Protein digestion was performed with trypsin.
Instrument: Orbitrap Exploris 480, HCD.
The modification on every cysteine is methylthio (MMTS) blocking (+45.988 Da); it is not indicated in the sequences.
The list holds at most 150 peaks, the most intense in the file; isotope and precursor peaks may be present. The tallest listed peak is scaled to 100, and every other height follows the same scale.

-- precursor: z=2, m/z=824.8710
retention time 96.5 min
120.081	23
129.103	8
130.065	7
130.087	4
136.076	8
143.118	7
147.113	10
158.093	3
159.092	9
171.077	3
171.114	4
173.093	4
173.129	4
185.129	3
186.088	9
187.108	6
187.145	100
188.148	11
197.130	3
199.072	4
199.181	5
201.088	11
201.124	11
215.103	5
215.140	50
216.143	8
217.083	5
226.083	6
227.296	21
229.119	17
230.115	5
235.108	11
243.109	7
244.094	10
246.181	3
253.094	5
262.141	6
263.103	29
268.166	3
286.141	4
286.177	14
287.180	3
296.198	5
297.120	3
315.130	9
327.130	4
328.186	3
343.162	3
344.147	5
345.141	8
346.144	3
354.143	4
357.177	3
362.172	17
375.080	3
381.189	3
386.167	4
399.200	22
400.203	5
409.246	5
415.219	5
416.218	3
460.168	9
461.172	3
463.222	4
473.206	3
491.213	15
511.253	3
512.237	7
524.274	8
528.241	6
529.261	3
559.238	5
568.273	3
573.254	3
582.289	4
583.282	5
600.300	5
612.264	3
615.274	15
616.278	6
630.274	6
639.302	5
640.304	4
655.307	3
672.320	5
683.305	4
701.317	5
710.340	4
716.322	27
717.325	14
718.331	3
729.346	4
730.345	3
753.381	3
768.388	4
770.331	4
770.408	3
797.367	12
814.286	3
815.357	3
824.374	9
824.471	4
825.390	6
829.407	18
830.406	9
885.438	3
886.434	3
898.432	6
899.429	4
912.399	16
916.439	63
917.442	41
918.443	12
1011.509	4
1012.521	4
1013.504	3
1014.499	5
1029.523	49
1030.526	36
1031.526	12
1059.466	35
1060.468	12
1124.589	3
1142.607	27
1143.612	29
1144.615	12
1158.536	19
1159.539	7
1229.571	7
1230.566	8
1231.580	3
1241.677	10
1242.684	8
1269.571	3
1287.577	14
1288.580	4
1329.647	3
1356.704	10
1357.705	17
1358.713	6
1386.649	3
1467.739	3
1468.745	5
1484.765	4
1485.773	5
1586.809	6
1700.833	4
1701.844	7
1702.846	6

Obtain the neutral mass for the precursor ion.
First m/z − 1.00728, then × 2: 1647.727 Da.

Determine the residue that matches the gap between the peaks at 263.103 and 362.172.
Spacing 99.069 -> valine (V), residue mass 99.068.

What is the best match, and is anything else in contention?
FDVEVFDSADDYVK
Reliability: very high
Close rivals: none close

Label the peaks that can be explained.
1059.466 -> y9, 263.103 -> b2, 120.081 -> imm. F, 1158.536 -> y10, 362.172 -> b3, 912.399 -> y8, 491.213 -> b4, 1287.577 -> y11, 797.367 -> y7, 1060.468 -> y9 isotope, 235.108 -> a2, 147.113 -> y1, 129.103 -> y1-H2O, 136.076 -> imm. Y, 524.274 -> y4, 1159.539 -> y10 isotope, 344.147 -> internal DVE, 409.246 -> y3, 639.302 -> y5, 710.340 -> y6, 1288.580 -> y11 isotope, 130.087 -> y1-NH3, 463.222 -> a4, 640.304 -> y5 isotope, 473.206 -> b4-H2O, 1386.649 -> y12, 1269.571 -> y11-H2O, 328.186 -> internal VEV, 246.181 -> y2

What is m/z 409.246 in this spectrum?
m/z 409.246 is labelled y3, which refers to the last 3 residues (YVK), charge 1+.

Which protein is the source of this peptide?
Probable phosphoglucomutase, cytoplasmic 2 (At1g70730, Q9SGC1), residues 190 to 203; it is shared, with other genes numbering 7.

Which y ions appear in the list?
y1, y2, y3, y4, y5, y6, y7, y8, y9, y10, y11 and y12.